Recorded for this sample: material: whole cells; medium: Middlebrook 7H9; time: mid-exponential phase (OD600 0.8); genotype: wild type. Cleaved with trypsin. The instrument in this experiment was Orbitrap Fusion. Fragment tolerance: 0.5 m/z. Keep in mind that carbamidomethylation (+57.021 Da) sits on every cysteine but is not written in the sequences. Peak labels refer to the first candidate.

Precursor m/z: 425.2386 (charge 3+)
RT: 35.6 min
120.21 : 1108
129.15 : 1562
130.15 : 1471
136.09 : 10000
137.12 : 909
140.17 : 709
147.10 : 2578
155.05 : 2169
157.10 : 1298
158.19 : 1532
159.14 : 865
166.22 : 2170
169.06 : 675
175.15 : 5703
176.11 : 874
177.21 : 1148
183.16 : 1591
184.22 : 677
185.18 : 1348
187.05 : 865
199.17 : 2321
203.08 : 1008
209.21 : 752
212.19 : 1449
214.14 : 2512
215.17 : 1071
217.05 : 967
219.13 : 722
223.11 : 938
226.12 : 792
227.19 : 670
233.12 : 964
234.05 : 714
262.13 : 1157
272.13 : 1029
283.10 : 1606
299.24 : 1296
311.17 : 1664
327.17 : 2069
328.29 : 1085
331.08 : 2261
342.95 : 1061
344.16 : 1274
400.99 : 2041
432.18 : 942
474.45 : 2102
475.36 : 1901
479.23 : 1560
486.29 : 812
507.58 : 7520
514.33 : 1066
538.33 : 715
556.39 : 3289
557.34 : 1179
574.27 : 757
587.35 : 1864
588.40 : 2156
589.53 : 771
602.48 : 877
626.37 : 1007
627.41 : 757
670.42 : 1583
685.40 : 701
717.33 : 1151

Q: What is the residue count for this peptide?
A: Residues: 12.

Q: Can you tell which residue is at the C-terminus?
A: Residue: arginine (R).

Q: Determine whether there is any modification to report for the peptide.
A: Negative.

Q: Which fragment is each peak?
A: 175.15 (y1); 331.08 (y2); 574.27 (y5); 344.16 (y6^2+); 400.99 (y7^2+); 507.58 (y10^2+); 587.35 (b6); 486.29 (y4-NH3); 233.12 (a2); 136.09 (Y immonium)

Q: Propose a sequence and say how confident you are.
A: YPGGVLIAGDRR
Probability: 0.99
Other possibilities: nothing close

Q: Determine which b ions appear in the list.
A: b6.

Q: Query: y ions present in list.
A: y1, y2, y5, y6, y7 and y10.